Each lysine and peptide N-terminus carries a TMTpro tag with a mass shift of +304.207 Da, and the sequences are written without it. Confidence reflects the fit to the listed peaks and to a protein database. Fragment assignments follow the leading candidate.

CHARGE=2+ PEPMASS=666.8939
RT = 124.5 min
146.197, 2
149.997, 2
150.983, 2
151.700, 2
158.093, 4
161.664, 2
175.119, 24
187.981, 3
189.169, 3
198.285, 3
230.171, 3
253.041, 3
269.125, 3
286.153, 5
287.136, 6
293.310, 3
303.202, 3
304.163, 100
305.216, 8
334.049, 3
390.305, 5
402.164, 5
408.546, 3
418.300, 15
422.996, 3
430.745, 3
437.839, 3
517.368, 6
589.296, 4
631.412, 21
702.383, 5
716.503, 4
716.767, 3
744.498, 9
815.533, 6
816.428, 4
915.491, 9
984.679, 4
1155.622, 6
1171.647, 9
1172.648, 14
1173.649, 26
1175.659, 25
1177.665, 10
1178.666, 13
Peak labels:
y1 +R	175.12
y2 +E	304.16
y5 +AVD	589.30
y6 +I	702.38
y7 +N	816.43
y8 +V	915.49
b1 +L	418.30
b2 +V	517.37
b3 +N	631.41
b4 +I	744.50
b5 +A	815.53
y1-NH3	158.09
y2-H2O	286.15
y2-NH3	287.14
y3-NH3	402.16
a1	390.31
a4	716.50
cleaved tag	305.22
Top candidate: LVNIAVDER
Match probability: 0.99
PTMs: only the fixed ones; Elemental formula: C52[13C]7H102N14[15N]2O18; Explained intensity: 60%; Bond coverage: 7 of 8; Order taken from the database: V6-D7

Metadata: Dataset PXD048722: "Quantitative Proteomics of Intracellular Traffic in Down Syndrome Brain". Species sampled: Mus musculus. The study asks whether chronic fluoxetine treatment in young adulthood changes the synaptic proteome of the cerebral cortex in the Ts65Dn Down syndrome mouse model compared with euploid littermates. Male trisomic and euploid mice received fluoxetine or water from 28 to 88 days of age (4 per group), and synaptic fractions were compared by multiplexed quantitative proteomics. Sample conditions: strain: Ts65Dn x B6C3F1 offspring; material: cerebral cortex synaptic fraction; extract: Triton-insoluble synaptic fraction. Digestion enzyme: trypsin. The data come from Orbitrap Fusion.